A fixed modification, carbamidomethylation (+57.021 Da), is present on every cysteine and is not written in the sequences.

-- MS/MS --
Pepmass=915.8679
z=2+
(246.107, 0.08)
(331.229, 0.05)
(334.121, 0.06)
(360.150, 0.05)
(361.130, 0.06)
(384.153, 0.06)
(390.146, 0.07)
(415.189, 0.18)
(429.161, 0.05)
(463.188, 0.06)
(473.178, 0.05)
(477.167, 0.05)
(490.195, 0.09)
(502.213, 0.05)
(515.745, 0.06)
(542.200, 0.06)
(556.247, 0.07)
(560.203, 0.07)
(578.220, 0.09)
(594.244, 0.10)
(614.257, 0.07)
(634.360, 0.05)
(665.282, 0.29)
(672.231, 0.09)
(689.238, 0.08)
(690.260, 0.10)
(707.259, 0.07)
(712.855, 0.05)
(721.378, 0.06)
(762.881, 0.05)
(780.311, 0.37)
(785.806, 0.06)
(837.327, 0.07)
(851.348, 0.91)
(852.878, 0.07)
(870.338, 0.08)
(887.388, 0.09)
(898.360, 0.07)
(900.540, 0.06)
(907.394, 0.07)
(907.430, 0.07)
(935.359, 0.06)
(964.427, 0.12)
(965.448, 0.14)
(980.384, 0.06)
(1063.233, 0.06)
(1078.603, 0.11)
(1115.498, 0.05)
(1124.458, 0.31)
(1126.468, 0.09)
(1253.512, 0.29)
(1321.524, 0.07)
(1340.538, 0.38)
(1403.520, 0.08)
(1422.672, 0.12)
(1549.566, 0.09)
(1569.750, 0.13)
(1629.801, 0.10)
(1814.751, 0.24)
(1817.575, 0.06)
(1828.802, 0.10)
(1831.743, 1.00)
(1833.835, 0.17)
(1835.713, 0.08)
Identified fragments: 594.244 [y4]; 665.282 [y5 +A]; 780.311 [y6 +D]; 851.348 [y7 +A]; 964.427 [y8 +L]; 1124.458 [y9 +C]; 1253.512 [y10 +E]; 1340.538 [y11 +S]; 246.107 [b3 +TGS]; 360.150 [b4 +N]; 578.220 [b6 +MS]; 707.259 [b7 +E]; 980.384 [b9 +CL]; 473.178 [b5-H2O]; 560.203 [b6-H2O]; 390.146 [internal GSNM]; 490.195 [internal SECL]
Best match: TGSNMSECLADAMCQR
Confidence: very high, 99%
Modified residues: only the fixed ones
Formula: C68H115N23O28S4
Calculated mass: 1829.7165 Da
Mass error: +2.6 ppm
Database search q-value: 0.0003
From protein: LIM and senescent cell antigen-like-containing domain protein 2 (Lims2, Q91XD2)
Residues: 2-17
Organism: Mus musculus
Order taken from the database: T1-S3, M13-R16

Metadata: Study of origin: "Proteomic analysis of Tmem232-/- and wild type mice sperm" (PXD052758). Derived from Mus musculus. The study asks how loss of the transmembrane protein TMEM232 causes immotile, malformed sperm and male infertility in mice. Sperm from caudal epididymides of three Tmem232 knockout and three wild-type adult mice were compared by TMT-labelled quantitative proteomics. Sample conditions: material: sperm from caudal epididymis; time: 8 weeks old; multiplexed genotypes: Tmem232 knockout and wild type. Enzyme: trypsin. The mass spectrometer used for acquisition was timsTOF Pro. The software merged each recognised isotope cluster into one peak at charge 1.